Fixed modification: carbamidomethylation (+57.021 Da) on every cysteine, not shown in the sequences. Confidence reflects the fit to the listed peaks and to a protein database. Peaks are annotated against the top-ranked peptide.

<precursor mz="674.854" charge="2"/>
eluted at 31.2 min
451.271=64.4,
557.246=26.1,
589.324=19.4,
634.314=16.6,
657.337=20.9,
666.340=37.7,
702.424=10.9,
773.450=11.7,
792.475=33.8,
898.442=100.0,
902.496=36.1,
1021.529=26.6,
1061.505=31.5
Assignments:
451.27,y3 +YLR
792.48,y6 +LLD
1021.53,y8 +ND
589.32,y9²⁺ +R
557.25,b5
898.44,b8 +LLD
1061.51,b9 +Y
666.34,parent-NH3²⁺
Candidate: GNRNDLLDYLR
Assignment confidence: very strong
PTMs: none
Chemical formula: C57H93N19O19
Backbone bonds with an ion: 5 of 10
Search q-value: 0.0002
Residues whose order the peaks leave open: G1-N2, N4-D5, L6-D8, L10-R11

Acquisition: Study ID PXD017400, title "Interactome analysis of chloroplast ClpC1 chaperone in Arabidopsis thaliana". Sample species: Arabidopsis thaliana. The sample: material: rosette leaf, StrepTactin affinity eluate. Proteolysis: trypsin. The spectra were recorded on Q Exactive.